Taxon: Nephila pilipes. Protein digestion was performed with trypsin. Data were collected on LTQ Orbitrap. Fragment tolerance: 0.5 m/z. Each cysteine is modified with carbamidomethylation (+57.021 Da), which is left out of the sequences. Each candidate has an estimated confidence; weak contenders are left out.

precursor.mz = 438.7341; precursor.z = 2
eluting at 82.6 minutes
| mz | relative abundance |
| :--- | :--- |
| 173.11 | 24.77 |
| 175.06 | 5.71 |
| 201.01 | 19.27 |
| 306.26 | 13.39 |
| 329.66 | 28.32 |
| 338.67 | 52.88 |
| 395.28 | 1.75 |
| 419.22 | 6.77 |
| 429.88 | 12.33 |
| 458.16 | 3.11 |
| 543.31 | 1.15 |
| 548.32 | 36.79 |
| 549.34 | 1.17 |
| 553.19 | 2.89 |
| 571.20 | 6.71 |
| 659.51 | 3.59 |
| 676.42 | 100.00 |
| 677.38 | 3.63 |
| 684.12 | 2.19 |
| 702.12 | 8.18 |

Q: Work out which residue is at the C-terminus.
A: It is arginine (R).

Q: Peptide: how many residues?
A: 7 residues.

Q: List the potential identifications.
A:
- SLQELMR: 99%

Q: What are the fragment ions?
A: 676.42: y_5, 338.67: y_5 2+, 548.32: y_4, 329.66: y_5-H2O 2+, 173.11: a_2, 201.01: b_2, 306.26: y_2, 429.88: prec-H2O 2+, 702.12: b_6, 419.22: y_3, 571.20: b_5, 175.06: y_1, 677.38: y_5 iso1, 458.16: b_4, 553.19: b_5-H2O, 684.12: b_6-H2O, 549.34: y_4 iso1

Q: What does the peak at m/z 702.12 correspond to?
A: m/z 702.12 corresponds to b_6, i.e. the first 6 residues (SLQELM), charge 1+.